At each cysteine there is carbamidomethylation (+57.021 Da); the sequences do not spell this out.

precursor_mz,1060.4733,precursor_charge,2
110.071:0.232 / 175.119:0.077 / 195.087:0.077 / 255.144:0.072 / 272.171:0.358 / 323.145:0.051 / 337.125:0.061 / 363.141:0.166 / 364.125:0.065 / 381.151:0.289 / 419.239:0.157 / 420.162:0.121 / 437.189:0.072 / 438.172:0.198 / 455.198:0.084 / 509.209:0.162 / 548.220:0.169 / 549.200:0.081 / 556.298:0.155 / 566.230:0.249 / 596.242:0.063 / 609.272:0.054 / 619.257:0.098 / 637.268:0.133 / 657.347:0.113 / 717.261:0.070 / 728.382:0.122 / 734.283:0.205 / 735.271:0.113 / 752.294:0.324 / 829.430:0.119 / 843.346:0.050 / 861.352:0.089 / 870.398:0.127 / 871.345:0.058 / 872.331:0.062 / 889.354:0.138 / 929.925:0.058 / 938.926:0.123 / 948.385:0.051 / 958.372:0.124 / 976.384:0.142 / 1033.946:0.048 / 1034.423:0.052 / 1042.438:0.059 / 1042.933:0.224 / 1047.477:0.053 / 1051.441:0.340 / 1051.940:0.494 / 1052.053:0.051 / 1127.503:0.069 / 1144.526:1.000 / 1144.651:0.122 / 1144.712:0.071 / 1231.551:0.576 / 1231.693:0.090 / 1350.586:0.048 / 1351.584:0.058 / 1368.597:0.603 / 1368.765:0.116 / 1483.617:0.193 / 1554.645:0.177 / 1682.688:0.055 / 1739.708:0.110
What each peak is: 175.119 y1 +R, 272.171 y2 +P, 419.239 y3 +F, 556.298 y4 +H, 657.347 y5 +T, 728.382 y6 +A, 829.430 y7 +T, 870.398 y16++, 938.926 y17++ +H, 381.151 b3 +ENH, 438.172 b4 +G, 566.230 b5 +Q, 637.268 b6 +A, 752.294 b7 +D, 889.354 b8 +H, 976.384 b9 +S, 255.144 y2-NH3, 929.925 y17-H2O++, 363.141 b3-H2O, 364.125 b3-NH3, 420.162 b4-H2O, 548.220 b5-H2O, 549.200 b5-NH3, 619.257 b6-H2O, 734.283 b7-H2O, 735.271 b7-NH3, 871.345 b8-H2O, 872.331 b8-NH3, 958.372 b9-H2O, 609.272 a6, 948.385 a9, 195.087 internal-HG, 323.145 internal-HGQ, 437.189 internal-NHGQ, 110.071 imm H
Best match: ENHGQADHSPSMTATHFPR (0.99)
Mods: none; Molecular formula: C88H130N30O30S; Error: +1.4 ppm; Intensity explained: 48%

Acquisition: Source organism: Homo sapiens. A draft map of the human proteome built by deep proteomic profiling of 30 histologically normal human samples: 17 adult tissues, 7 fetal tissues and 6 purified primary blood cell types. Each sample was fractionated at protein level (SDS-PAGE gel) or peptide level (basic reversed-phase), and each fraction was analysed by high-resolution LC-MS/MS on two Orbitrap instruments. The sample: clinical group: histologically normal; time: adult; material: CD8+ T cells; extract: basic reversed-phase peptide fractionation; method: basic reversed-phase fractionation, LTQ Orbitrap Elite; fraction: 02. Proteins were proteolysed with trypsin. Fragmentation type: HCD.